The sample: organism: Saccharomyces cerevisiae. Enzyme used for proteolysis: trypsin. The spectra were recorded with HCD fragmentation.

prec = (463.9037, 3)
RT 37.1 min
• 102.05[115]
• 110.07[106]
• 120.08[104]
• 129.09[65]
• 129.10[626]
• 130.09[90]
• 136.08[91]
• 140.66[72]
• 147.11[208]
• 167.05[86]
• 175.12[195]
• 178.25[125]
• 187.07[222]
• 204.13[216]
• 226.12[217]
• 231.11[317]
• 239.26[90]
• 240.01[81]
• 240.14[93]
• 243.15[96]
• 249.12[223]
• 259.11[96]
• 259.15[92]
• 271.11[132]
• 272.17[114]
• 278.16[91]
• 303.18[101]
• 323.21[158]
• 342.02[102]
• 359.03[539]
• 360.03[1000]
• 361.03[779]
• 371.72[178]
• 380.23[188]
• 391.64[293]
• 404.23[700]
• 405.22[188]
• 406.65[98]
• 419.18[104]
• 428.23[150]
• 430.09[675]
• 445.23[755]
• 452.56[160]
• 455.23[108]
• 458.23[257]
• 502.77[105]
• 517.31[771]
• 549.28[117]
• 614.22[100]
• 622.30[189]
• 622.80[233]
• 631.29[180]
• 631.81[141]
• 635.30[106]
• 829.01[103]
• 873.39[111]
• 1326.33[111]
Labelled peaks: y1 175.12 | y2 303.18 | y3 404.23 | y4 517.31 | y5^2 323.21 | y6^2 380.23 | b7 873.39 | y6-17^2 371.72 | y10-18^2 622.30 | y10-17^2 622.80 | b2-18 240.14 | prec-17^3 458.23 | imm. E 102.05
Peptide: KEEEDNKLTQR
How sure: 0.99
Competing matches: none in contention
Modifications: none | Molecular formula: C56H96N18O23 | Explained intensity: 26% | Bonds covered: 6 of 10 | Order taken from the database: K1-D5